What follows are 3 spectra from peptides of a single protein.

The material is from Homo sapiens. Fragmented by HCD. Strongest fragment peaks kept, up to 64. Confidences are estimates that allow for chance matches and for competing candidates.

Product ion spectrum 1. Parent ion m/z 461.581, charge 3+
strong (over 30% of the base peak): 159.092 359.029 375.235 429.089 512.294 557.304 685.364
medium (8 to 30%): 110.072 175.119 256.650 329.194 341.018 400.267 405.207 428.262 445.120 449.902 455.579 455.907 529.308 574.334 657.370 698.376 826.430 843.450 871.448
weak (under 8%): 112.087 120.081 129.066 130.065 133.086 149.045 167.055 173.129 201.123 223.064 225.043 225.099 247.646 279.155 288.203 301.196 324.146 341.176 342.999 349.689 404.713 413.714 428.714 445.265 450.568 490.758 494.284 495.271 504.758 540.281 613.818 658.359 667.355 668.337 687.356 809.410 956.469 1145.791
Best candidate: RTAVEQWHSLR
Reliability: 0.99
Annotation:
imm(H) 110.07
imm(R-NH3) 112.09
imm(W) 159.09
int(SL-CO) 173.13
y1 175.12
int(SL) 201.12
int(HS) 225.10
y4-H2O++ 247.65
y4++ 256.65
b5++ 279.16
y2 288.20
a3 301.20
int(WH) 324.15
b3 329.19
y5-NH3++ 341.18
y5++ 349.69
y3 375.24
a4 400.27
y6-H2O++ 404.71
y6-NH3++ 405.21
b4 428.26
precursor-H2O+++ 455.58
precursor-NH3+++ 455.91
y4-H2O 494.28
y4-NH3 495.27
b8++ 504.76
y4 512.29
a5 529.31
b5-NH3 540.28
b5 557.30
y10++ 613.82
a6 657.37
b6-H2O 667.36
b6-NH3 668.34
b6 685.36
y5 698.38
y6-NH3 809.41
y6 826.43
a7 843.45
b7 871.45

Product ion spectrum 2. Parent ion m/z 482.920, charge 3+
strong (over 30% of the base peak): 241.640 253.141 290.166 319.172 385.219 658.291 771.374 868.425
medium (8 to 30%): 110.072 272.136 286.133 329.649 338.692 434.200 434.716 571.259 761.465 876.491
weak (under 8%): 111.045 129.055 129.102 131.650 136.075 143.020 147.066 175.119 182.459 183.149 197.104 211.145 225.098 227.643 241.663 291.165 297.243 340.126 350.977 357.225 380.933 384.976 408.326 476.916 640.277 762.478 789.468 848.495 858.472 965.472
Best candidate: RDLPPPISHDGSR
Reliability: 0.99
Annotation:
imm(H) 110.07
y1 175.12
int(LP-CO) 183.15
int(SH-CO) 197.10
int(LP) 211.15
int(SH) 225.10
b4++ 241.64
b2 272.14
y5++ 286.13
b5++ 290.17
y3 319.17
y6++ 329.65
b6++ 338.69
int(SHD) 340.13
a3 357.23
b3 385.22
y4 434.20
y8++ 434.72
precursor-H2O+++ 476.92
y5 571.26
y6-H2O 640.28
y6 658.29
a7 761.47
y7 771.37
b7 789.47
a8 848.50
y8 868.43
b8 876.49
y9 965.47

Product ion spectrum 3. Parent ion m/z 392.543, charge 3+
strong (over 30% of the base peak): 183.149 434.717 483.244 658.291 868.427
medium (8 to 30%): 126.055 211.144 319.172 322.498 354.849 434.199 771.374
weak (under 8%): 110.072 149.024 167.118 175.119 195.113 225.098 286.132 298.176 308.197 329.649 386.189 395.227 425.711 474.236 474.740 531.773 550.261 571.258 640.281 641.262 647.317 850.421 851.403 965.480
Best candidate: LPPPISHDGSR
Reliability: 0.99
Annotation:
imm(H) 110.07
int(PP-CO) 167.12
y1 175.12
a2 183.15
int(PP) 195.11
b2 211.14
int(SH) 225.10
y5++ 286.13
int(PIS) 298.18
b3 308.20
y3 319.17
y9+++ 322.50
y6++ 329.65
y10+++ 354.85
y7++ 386.19
int(PPIS) 395.23
y8-H2O++ 425.71
y4 434.20
y8++ 434.72
y9-H2O++ 474.24
y9-H2O++ iso1 474.74
y9++ 483.24
y10++ 531.77
int(PISHD) 550.26
y5 571.26
y6-H2O 640.28
y6-NH3 641.26
int(PPISHD) 647.32
y6 658.29
y7 771.37
y8-H2O 850.42
y8-NH3 851.40
y8 868.43
y9 965.48

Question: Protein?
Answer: Synaptotagmin-17 (SYT17, Q9BSW7).

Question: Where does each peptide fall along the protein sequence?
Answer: RDLPPPISHDGSR (209-221), LPPPISHDGSR (211-221), RTAVEQWHSLR (448-458).

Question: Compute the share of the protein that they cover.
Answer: Of 474 residues, they cover 24 (5%).